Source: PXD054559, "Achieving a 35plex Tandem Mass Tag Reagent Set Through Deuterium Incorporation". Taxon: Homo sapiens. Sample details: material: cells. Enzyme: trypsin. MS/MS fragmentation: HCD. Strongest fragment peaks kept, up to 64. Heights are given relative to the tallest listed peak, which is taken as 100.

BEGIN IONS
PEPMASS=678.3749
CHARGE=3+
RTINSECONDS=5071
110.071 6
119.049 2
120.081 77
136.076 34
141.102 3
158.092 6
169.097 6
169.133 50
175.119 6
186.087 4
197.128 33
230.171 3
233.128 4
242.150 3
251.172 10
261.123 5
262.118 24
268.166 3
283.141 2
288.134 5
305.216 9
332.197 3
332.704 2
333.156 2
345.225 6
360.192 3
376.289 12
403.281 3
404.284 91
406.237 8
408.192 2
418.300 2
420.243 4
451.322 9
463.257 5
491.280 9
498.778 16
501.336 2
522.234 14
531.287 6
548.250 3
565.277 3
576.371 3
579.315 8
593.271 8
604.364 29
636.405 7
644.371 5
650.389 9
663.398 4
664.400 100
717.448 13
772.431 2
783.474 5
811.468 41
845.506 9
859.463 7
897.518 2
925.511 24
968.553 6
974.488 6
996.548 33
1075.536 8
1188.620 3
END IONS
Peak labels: 175.119: y1, 345.225: y3, 531.287: y5, 644.371: y6, 772.431: y7, 859.463: y8, 974.488: y9, 1075.536: y10, 1188.620: y11, 420.243: b1, 491.280: b2, 604.364: b3, 717.448: b4, 845.506: b5, 158.092: y1-NH3, 576.371: a3, 305.216: intact tag
Proposed peptide: [TMTpro]-N[Deamidated]ALLQLTDSQIADVAR - fairly confident
Modified residues: a TMTpro tag on the N-terminus and deamidation on N1; Formula: C81[13C]7H150N22[15N]2O30; Precursor error: -4.7 ppm; Backbone bonds with an ion: 13 of 15; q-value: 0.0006; Species: Homo sapiens; Measured neutral mass: 2032.103 Da; Residues whose order the peaks leave open: A12-D13, V14-A15